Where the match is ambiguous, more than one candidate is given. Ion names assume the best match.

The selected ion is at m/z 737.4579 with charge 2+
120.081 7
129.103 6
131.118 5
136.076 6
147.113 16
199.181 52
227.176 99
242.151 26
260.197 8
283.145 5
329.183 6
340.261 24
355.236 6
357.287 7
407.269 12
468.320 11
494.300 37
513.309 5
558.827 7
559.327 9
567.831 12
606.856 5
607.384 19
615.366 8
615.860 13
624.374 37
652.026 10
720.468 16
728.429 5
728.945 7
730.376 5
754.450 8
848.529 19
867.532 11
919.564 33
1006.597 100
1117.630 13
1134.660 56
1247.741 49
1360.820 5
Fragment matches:
147.113,y1
260.197,y2
407.269,y3
494.300,y4
607.384,y5
720.468,y6
848.529,y7
919.564,y8
1006.597,y9
1134.660,y10
567.831,y10 2+
1247.741,y11
624.374,y11 2+
1360.820,y12
227.176,b2
340.261,b3
468.320,b4
754.450,b7
867.532,b8
129.103,y1-H2O
1117.630,y10-NH3
558.827,y10-H2O 2+
615.366,y11-H2O 2+
615.860,y11-NH3 2+
199.181,a2
728.945,prec-NH3 2+
242.151,int. LQ
329.183,int. LQS
355.236,int. LLQ
120.081,Imm-F
559.327,y10-H2O 2+ iso1
Candidate: ILLQSAQILSFIK
Conf.: almost certain
Modified residues: none | Elemental formula: C70H120N16O18 | Theoretical neutral mass: 1472.8967 Da | Error: +3.1 ppm | Matched intensity: 93% | Cleavages seen: 12 of 12 | From protein: Zinc finger MYM-type protein 6 (ZMYM6, O95789) | Position in protein: 1029-1041 | Taxon: Homo sapiens | Measured neutral mass: 1472.901 Da | Order taken from the database: none

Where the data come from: Source organism: Homo sapiens. The digest was prepared with trypsin. Note that fragmentation was by HCD.